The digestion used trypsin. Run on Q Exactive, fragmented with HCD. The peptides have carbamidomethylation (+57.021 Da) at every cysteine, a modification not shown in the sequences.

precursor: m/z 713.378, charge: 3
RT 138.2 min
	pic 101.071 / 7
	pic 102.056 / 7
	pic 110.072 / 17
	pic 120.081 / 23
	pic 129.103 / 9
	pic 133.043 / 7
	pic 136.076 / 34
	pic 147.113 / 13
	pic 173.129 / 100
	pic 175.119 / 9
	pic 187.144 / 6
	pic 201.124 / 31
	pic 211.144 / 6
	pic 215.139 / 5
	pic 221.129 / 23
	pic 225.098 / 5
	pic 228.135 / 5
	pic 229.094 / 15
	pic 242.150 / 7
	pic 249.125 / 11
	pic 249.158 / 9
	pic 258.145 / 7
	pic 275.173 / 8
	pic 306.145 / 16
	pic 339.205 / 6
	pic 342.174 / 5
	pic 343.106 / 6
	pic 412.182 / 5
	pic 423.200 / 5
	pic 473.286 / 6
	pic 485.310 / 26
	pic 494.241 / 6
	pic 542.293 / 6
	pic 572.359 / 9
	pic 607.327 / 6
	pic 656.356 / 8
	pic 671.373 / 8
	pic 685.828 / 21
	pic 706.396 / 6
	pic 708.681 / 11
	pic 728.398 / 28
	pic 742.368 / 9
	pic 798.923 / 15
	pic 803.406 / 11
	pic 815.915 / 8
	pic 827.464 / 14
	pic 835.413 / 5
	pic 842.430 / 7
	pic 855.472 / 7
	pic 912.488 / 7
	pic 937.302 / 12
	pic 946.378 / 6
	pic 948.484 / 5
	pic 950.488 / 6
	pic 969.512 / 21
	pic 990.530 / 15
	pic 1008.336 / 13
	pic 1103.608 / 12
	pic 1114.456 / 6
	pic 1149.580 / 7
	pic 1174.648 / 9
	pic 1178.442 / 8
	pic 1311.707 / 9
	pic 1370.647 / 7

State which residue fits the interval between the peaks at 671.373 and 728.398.
Subtraction gives 57.025, which matches the residue mass of glycine (G) (57.021).

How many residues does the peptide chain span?
Length: 20 residues.

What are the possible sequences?
* SINNLADVHALYVGGEPLQK, confident, 99%

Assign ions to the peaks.
147.113 y1 +K | 275.173 y2 +Q | 485.310 y4 +PL | 671.373 y6 +GE | 728.398 y7 +G | 827.464 y8 +V | 990.530 y9 +Y | 1103.608 y10 +L | 1174.648 y11 +A | 1311.707 y12 +H | 656.356 y12^2 | 798.923 y15^2 +ADV | 855.472 y16^2 +L | 912.488 y17^2 +N | 969.512 y18^2 +N | 201.124 b2 +SI | 542.293 b5 +NNL | 129.103 y1-H2O | 258.145 y2-NH3 | 412.182 b4-NH3 | 173.129 a2 | 211.144 internal-PL | 228.135 internal-IN | 229.094 internal-NN | 242.150 internal-LQ | 339.205 internal-PLQ | 423.200 internal-ADVH | 101.071 Q immonium | 102.056 E immonium | 110.072 H immonium | 136.076 Y immonium

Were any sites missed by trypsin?
Missed sites: 0.

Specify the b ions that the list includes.
b2 and b5.

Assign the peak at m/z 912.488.
m/z 912.488 is identified as y17^2, representing the last 17 residues (NLADVHALYVGGEPLQK), charge 2+.